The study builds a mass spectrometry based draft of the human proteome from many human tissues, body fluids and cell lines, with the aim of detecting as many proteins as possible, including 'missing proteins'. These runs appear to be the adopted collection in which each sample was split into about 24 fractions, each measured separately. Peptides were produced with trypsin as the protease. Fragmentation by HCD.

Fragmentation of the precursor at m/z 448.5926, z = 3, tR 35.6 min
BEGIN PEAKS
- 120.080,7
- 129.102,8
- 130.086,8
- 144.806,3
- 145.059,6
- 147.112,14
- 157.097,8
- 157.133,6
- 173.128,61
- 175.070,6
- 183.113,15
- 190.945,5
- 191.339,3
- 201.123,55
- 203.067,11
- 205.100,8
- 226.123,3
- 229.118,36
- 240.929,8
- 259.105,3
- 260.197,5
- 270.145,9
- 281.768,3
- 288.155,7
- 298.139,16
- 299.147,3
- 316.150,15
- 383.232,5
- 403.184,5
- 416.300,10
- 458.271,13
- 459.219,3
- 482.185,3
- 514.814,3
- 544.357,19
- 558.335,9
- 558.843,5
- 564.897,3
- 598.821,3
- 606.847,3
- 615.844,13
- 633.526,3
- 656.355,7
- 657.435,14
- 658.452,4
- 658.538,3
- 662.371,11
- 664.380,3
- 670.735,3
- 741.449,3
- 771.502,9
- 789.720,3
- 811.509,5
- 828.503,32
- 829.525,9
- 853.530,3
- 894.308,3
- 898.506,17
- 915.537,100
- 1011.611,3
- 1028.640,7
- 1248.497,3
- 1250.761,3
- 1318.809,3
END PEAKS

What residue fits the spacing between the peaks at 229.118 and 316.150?
With a residue mass of 87.032, serine (S) matches the gap of 87.032.

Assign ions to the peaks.
147.112 y1 | 260.197 y2 | 416.300 y3 | 544.357 y4 | 657.435 y5 | 828.503 y7 | 915.537 y8 | 458.271 y8^2+ | 514.814 y9^2+ | 558.335 y10^2+ | 615.844 y11^2+ | 229.118 b2 | 316.150 b3 | 129.102 y1-H2O | 130.086 y1-NH3 | 898.506 y8-NH3 | 606.847 y11-H2O^2+ | 298.139 b3-H2O | 201.123 a2 | 288.155 a3 | 145.059 int(SG) | 175.070 int(DS-CO) | 203.067 int(DS) | 259.105 int(SGN) | 403.184 int(DSIS)

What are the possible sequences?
{"LDSISGNLQRIK": "firm"}

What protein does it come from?
EMILIN-2 (EMILIN2, Q9BXX0), residues 716 to 727.

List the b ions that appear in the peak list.
b2 and b3.